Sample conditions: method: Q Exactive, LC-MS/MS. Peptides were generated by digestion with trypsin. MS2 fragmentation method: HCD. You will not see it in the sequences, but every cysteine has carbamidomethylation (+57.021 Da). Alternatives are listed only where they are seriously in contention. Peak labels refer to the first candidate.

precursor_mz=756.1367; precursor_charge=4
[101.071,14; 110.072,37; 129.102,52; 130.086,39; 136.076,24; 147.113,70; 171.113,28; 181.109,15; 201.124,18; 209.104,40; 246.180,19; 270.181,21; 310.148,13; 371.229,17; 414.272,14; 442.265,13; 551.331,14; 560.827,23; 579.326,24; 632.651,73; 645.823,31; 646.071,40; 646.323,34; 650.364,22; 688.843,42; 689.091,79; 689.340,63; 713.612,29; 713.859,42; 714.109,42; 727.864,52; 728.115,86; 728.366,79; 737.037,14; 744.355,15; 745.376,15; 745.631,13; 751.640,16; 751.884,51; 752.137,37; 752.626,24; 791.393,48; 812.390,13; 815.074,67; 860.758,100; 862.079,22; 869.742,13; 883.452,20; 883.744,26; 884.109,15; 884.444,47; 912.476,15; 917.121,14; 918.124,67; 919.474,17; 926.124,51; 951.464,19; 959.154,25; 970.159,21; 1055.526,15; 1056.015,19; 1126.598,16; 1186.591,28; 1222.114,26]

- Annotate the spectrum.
  y1: 147.113
y2: 246.180
y9++: 560.827
y15+++: 632.651
y17++: 1055.526
y18+++: 737.037
y19++: 1186.591
y19+++: 791.393
y20++: 1222.114
y20+++: 815.074
y21+++: 860.758
y22+++: 884.444
y23+++: 918.124
y23++++: 688.843
y24++++: 713.612
y25+++: 970.159
y25++++: 727.864
b2: 171.113
b3: 270.181
b4: 371.229
b5: 442.265
b6: 579.326
b7: 650.364
b11: 1126.598
b14++: 744.355
b24+++: 926.124
b25+++: 959.154
y1-H2O: 129.102
y1-NH3: 130.086
a5: 414.272
a6: 551.331
p-H2O++++: 751.640
p-NH3++++: 751.884
internal AH-CO: 181.109
internal VT: 201.124
internal AH: 209.104
imm Q: 101.071
imm H: 110.072
imm Y: 136.076
y23++++ M+1: 689.091
y23++++ M+2: 689.340
y24++++ M+1: 713.859
y24++++ M+2: 714.109
y25++++ M+1: 728.115
y25++++ M+2: 728.366
p-NH3++++ M+1: 752.137

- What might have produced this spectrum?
  LGVTAHAYVVDCSNREEIYRSLNQVK 99%